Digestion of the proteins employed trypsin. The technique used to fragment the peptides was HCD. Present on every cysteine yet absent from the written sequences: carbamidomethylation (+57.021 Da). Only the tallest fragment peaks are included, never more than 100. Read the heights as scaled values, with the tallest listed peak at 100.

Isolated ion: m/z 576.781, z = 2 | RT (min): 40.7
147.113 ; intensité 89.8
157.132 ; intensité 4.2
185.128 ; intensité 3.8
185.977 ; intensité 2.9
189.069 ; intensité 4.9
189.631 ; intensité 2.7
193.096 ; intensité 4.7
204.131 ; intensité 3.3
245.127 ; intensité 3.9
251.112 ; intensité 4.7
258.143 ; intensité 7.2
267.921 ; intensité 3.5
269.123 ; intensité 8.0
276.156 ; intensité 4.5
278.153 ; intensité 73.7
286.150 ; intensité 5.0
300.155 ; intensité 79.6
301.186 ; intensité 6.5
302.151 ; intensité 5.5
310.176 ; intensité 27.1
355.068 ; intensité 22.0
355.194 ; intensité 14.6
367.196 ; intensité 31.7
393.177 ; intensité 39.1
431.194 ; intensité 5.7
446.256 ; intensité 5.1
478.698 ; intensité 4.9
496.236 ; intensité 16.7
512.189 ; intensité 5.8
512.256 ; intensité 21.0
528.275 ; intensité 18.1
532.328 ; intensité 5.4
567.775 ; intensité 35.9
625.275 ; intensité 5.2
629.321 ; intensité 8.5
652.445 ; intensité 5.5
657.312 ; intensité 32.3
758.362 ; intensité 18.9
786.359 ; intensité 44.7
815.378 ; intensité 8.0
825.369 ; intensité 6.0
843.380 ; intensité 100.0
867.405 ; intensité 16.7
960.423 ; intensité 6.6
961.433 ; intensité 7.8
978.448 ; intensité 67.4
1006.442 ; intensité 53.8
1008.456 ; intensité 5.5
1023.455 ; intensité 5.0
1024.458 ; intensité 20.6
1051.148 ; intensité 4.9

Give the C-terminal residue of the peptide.
Lysine (K).

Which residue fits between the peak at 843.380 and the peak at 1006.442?
A difference of 163.062 is observed; it matches tyrosine (Y), residue mass 163.063.

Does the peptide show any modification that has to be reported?
None to report.

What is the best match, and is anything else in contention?
ERLEEEGYK (confident, 99%)

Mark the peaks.
y1 at 147.113, b2-NH3 at 269.123, b2 at 286.150, y2 at 310.176, y3 at 367.196, y4 at 496.236, y8++ at 512.256, b4 at 528.275, precursor-H2O++ at 567.775, y5 at 625.275, a5 at 629.321, b5 at 657.312, a6 at 758.362, b6 at 786.359, b7-H2O at 825.369, b7 at 843.380, y7 at 867.405, a8 at 978.448, b8 at 1006.442

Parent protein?
D-3-phosphoglycerate dehydrogenase (B9G79_04795, A0A1Z3N641, Bdellovibrio bacteriovorus), residues 18 to 26.

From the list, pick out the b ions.
b2, b4, b5, b6, b7 and b8.

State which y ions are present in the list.
y1, y2, y3, y4, y5, y7 and y8.

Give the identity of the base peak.
The peak at m/z 843.380 is b7: the first 7 residues (ERLEEEG), charge 1+.